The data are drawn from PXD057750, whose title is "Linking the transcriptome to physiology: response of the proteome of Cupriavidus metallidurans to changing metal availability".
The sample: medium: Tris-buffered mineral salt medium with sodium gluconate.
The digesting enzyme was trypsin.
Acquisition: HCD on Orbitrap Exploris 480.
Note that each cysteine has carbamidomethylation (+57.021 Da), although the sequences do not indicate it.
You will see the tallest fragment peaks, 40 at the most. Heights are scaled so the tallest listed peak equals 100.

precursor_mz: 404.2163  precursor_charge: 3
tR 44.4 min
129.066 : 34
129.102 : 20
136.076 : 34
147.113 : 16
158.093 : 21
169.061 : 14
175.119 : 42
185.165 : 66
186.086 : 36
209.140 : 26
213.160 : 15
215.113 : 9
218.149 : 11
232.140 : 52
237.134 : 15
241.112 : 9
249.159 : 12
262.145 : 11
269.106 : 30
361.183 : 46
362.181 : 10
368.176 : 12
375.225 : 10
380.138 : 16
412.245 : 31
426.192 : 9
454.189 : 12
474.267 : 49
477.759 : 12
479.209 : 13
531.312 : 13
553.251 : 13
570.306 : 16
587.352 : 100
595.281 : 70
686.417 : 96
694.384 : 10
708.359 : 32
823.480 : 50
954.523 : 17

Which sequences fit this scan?
  AGQMHVLLEGR [very high, 99%]

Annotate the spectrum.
{"b2": 129.066, "y1-17": 158.093, "y1": 175.119, "internal VL-28": 185.165, "internal GQ": 186.086, "internal HV-28": 209.140, "internal VL": 213.160, "y2-17": 215.113, "y2": 232.140, "internal HV": 237.134, "internal MH-28": 241.112, "internal MH": 269.106, "y3": 361.183, "internal MHV": 368.176, "y7^2": 412.245, "internal GQMH": 454.189, "y4": 474.267, "y8^2": 477.759, "y10^2": 570.306, "y5": 587.352, "y6": 686.417, "y7": 823.480, "y8": 954.523}

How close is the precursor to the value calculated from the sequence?
The computed m/z is 404.2169; the error is therefore -1.4 ppm.